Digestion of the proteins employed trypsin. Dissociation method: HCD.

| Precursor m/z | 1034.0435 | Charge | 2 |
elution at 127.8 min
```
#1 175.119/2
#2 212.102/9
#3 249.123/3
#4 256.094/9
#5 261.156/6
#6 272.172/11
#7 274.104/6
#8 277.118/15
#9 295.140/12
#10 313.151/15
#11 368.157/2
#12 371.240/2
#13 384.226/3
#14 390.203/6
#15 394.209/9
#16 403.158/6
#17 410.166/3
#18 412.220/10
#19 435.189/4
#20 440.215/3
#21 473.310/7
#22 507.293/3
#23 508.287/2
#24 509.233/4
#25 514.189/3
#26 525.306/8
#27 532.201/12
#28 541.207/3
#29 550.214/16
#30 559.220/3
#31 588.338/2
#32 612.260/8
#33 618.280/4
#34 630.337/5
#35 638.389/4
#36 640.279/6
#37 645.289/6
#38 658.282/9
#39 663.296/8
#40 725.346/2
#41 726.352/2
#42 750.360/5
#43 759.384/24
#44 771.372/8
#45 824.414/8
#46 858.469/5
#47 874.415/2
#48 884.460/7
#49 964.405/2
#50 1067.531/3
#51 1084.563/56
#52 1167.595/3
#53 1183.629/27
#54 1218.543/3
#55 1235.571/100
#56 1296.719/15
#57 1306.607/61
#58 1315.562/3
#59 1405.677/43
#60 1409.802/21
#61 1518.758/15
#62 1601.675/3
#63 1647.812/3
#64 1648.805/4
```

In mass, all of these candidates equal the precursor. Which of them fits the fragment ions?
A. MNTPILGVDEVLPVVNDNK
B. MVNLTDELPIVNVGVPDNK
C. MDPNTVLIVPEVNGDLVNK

Option: C; peptide: MDPNTVLIVPEVNGDLVNK.

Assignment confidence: 0.99
Fragment assignments: y2 (261.156) | int. PNT-H2O (295.140) | int. PNT (313.151) | int. PNTV (412.220) | int. PEVN (440.215) | y4 (473.310) | int. PNTVL (525.306) | b5-H2O (541.207) | b5 (559.220) | y5 (588.338) | int. PEVNGD (612.260) | int. PNTVLI (638.389) | b6-H2O (640.279) | b6 (658.282) | b7 (771.372) | y8 (858.469) | b8 (884.460) | y10-NH3 (1067.531) | y10 (1084.563) | y11 (1183.629) | y12 (1296.719) | y13 (1409.802)
Probably co-isolated: DGTFEIVAPTYDEQMVPR, charge 2, m/z 1034.49; its peaks: y1 (175.119) | y2 (272.172) | b3 (274.104) | y3 (371.240) | b5 (550.214) | y5 (630.337) | b6 (663.296) | y6 (759.384) | y7 (874.415) | y10 (1235.571) | y11 (1306.607) | y12 (1405.677) | y13 (1518.758) | y14 (1647.812)